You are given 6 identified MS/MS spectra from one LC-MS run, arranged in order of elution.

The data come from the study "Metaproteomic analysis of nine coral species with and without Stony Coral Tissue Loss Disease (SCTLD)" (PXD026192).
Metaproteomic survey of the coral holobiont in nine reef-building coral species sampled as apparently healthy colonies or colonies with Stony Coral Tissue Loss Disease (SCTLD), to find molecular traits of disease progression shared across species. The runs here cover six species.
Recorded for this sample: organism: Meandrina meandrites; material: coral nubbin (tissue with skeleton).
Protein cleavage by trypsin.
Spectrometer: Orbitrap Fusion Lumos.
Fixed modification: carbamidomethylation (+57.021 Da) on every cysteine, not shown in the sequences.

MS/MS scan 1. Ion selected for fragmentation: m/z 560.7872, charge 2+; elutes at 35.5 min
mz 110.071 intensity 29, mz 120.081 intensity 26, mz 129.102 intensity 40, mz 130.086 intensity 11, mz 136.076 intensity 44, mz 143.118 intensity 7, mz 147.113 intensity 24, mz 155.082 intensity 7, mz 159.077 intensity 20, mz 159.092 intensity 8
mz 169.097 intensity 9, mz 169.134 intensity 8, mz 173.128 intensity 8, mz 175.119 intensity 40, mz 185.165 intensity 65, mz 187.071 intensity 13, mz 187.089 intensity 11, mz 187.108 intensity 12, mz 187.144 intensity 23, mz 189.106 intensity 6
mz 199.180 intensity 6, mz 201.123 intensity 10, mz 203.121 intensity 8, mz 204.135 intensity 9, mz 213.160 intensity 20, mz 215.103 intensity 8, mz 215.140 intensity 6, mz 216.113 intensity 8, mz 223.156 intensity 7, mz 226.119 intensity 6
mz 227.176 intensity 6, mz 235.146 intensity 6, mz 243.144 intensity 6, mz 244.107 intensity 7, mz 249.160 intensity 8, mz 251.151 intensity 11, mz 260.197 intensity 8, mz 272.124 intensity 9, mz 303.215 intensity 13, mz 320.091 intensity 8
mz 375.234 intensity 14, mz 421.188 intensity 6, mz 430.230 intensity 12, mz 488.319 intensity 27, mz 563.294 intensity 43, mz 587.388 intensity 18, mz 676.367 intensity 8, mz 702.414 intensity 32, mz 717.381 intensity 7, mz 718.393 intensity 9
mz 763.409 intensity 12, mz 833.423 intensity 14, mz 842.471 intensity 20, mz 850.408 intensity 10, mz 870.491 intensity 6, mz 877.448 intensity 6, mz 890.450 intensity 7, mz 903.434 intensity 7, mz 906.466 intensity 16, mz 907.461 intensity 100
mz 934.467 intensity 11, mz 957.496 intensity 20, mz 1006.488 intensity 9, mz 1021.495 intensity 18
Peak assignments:
175.119 → y1
375.234 → y3
488.319 → y4
587.388 → y5
702.414 → y6
906.466 → y8
1021.495 → y9
215.103 → b2
272.124 → b3
842.471 → y8-CH4SO
957.496 → y9-CH4SO
187.108 → a2
Interpretation: VDGM(ox)DVLTVR (confidence 99%)
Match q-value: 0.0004; Order taken from the database: T8-V9

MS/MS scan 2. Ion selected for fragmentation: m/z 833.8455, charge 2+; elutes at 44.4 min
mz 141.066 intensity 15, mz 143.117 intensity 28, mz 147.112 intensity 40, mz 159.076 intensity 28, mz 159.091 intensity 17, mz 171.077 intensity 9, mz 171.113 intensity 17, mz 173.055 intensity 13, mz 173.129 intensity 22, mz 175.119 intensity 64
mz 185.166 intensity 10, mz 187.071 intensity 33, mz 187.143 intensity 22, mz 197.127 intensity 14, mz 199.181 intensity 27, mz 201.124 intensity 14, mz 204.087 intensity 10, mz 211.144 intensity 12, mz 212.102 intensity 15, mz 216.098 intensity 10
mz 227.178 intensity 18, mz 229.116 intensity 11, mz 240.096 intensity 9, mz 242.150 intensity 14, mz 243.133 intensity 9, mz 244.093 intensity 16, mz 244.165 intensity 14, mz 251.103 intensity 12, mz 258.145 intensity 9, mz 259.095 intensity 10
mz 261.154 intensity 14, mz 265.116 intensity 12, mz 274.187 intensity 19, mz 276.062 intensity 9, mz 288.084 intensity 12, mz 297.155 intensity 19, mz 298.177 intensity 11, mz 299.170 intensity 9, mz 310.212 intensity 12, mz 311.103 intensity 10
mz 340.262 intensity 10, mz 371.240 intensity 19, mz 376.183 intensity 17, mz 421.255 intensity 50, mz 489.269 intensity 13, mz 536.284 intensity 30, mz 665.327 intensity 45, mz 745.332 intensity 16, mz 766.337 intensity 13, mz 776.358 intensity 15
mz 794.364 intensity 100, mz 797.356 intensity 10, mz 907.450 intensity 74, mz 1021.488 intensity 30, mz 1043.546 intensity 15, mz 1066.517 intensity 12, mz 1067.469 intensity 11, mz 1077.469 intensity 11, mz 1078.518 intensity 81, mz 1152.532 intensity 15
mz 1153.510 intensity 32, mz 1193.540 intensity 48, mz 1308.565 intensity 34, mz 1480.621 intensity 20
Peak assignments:
175.119 → y1
274.187 → y2
421.255 → y3
536.284 → y4
665.327 → y5
794.364 → y6
907.450 → y7
1021.488 → y8
1078.518 → y9
1193.540 → y10
1308.565 → y11
1480.621 → y13
187.071 → b2
244.093 → b3
776.358 → y6-H2O
159.076 → a2
216.098 → a3
173.055 → int. GD
243.133 → int. LE
288.084 → int. GDD
Interpretation: GEGDDDGNLEEDFVR (confidence 99%)
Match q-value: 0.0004; Order taken from the database: G1-E2

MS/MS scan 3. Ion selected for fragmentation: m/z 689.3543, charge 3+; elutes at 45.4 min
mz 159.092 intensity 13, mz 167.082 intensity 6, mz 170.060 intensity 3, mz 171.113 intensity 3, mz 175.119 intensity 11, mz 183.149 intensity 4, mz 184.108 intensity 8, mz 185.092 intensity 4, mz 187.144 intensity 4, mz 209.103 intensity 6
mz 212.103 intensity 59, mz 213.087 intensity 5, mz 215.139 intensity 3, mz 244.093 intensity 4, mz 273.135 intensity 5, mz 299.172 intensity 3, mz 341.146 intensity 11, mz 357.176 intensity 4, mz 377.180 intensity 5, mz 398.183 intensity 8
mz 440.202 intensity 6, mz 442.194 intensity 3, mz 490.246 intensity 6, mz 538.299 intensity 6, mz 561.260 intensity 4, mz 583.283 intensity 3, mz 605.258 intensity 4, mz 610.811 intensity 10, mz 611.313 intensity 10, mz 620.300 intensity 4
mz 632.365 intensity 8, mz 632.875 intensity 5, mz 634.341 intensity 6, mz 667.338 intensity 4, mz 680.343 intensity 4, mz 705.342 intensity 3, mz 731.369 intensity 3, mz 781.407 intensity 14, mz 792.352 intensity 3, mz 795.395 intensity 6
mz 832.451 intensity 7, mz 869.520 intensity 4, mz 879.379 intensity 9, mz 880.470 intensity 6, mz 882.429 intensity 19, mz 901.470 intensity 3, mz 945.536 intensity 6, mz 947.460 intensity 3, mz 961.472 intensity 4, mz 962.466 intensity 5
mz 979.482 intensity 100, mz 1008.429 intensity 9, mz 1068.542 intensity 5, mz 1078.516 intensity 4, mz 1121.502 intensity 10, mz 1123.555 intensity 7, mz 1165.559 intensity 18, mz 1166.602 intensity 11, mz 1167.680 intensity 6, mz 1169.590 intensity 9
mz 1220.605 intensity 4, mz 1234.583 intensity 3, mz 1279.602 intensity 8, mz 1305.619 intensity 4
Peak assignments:
175.119 → y1
377.180 → y3
620.300 → y5
792.352 → y7
879.379 → y8
440.202 → y8 2+
1008.429 → y9
1121.502 → y10
561.260 → y10 2+
1234.583 → y11
1305.619 → y12
832.451 → b7
945.536 → b8
Interpretation: KINELYAILESGDKDSDR (confidence 99%)
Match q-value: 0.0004; Order taken from the database: K1-Y6, G12-D13, K14-D15, S16-D17

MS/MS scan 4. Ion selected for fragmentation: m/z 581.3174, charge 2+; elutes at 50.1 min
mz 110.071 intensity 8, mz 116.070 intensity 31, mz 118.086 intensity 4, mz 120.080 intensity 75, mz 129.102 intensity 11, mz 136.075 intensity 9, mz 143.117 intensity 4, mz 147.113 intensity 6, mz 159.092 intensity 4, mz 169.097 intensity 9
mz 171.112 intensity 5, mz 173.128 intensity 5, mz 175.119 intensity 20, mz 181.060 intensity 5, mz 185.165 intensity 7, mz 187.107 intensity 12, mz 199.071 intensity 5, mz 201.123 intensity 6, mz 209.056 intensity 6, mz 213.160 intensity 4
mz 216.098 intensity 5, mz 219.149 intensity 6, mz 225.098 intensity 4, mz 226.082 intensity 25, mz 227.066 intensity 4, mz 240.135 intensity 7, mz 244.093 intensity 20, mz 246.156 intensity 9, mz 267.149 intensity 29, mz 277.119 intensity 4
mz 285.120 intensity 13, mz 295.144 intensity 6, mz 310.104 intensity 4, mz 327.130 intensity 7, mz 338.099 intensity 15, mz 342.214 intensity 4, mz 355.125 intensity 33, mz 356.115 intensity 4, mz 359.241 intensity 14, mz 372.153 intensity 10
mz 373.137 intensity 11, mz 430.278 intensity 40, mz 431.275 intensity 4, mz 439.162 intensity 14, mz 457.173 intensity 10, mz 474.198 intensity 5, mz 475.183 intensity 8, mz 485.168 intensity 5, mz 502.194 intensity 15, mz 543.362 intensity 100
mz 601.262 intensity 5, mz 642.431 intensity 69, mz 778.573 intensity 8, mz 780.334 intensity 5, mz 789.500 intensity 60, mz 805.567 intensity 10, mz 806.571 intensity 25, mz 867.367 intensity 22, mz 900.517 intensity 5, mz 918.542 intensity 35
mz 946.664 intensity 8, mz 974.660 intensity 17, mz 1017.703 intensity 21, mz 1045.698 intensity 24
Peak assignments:
175.119 → y1
246.156 → y2
359.241 → y3
430.278 → y4
543.362 → y5
642.431 → y6
789.500 → y7
918.542 → y8
244.093 → b2
373.137 → b3
342.214 → y3-NH3
226.082 → b2-H2O
227.066 → b2-NH3
355.125 → b3-H2O
502.194 → b4-H2O
601.262 → b5-H2O
216.098 → a2
185.165 → int. VL-CO
213.160 → int. VL
277.119 → int. EF
120.080 → F immonium
Interpretation: ENEFVLALAR (confidence 99%)
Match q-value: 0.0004; Order taken from the database: E1-N2

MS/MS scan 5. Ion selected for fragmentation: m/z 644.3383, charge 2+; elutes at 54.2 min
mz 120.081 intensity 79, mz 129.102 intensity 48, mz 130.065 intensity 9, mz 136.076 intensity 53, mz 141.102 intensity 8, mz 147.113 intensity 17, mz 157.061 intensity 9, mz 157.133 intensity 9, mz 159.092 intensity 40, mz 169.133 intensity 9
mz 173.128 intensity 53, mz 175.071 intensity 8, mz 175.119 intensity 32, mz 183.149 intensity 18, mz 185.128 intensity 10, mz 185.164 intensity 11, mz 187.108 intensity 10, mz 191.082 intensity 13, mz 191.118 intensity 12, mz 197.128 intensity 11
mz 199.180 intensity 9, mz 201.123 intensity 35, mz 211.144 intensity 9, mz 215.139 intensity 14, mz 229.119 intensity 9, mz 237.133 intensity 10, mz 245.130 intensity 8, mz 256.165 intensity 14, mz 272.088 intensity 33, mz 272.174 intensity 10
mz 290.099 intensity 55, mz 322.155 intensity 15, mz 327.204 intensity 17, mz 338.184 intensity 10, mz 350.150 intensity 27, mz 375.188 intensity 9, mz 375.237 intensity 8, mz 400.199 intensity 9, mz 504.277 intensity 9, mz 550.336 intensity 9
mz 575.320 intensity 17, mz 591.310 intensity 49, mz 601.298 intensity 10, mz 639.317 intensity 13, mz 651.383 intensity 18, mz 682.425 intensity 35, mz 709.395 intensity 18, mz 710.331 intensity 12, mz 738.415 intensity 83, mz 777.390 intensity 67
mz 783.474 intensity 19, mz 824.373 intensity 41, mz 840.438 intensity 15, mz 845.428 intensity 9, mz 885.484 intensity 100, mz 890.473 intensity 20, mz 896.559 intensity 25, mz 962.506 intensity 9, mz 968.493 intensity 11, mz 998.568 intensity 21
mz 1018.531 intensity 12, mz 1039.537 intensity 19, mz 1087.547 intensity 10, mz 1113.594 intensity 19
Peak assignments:
147.113 → y1
601.298 → y5
845.428 → y7
1087.547 → y9
201.123 → b2
129.102 → y1-H2O
187.108 → y2-NH3
173.128 → a2
120.081 → F immonium
136.076 → Y immonium
Interpretation: TVEIMISYFGK (confidence 90%)
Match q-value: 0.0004; Order taken from the database: T1-V2, E3-I4, M5-I6, S7-G10

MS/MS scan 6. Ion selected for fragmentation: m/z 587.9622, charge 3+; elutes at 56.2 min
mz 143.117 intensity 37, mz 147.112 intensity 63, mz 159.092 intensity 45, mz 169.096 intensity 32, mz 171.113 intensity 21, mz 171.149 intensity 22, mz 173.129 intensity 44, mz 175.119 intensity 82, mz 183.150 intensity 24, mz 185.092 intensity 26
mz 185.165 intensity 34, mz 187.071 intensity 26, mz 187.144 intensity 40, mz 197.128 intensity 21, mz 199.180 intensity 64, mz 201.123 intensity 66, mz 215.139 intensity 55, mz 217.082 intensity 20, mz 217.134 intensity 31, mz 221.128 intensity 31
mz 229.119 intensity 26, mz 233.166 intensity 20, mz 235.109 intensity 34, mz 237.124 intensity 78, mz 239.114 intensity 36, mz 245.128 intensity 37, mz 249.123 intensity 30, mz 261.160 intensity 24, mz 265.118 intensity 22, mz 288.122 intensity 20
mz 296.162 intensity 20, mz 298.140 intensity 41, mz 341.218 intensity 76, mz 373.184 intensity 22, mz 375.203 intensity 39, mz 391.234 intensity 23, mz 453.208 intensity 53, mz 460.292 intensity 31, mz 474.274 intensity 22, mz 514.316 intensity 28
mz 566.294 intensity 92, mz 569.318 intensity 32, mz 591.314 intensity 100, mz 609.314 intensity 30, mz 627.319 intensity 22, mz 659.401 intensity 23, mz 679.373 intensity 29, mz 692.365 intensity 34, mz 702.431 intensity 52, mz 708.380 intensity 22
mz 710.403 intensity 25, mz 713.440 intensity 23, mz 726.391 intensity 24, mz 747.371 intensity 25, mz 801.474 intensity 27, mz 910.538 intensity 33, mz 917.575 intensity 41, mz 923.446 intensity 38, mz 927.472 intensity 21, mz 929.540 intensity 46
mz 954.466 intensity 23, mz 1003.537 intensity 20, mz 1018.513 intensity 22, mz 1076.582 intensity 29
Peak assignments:
147.112 → y1
591.314 → y5
296.162 → y5 2+
692.365 → y6
954.466 → y8
239.114 → b2
453.208 → b4
566.294 → b5
679.373 → b6
923.446 → b8
201.123 → y2-NH3
Interpretation: THVDILEDFTPEFAK (confidence 99%)
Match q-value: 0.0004; Order taken from the database: T1-H2, V3-D4, P11-A14